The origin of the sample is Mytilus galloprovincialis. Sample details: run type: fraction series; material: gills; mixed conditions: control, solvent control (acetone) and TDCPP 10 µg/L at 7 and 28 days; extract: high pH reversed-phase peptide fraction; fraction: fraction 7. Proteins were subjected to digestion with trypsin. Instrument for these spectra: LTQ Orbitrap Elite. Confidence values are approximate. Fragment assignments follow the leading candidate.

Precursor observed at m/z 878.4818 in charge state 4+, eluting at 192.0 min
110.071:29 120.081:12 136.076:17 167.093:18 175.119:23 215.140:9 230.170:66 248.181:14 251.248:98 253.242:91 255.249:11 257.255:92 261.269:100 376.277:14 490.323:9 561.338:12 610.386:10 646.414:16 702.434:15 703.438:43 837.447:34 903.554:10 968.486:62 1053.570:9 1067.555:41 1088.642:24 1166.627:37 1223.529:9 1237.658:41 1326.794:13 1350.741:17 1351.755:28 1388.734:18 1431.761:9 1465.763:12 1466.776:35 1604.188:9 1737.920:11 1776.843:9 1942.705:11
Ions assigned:
Imm-F 120.081
y1 175.119
cleaved tag 230.170
y5 561.338
y7 837.447
y8 968.486
y17-17^2+ 1053.570
y9 1067.555
b6 1088.642
y10 1166.627
y11 1237.658
y12 1350.741
y12 M+1 1351.755
b9 1388.734
y13 1465.763
b21-18^2+ 1466.776
Sequence: (tmt)-TK(tmt)VDADANDQTAK(tmt)DLAVVMFETATLR
Reliability: high
Formula: C144[13C]12H259N36[15N]3O49S; Monoisotopic mass: 3509.9008 Da; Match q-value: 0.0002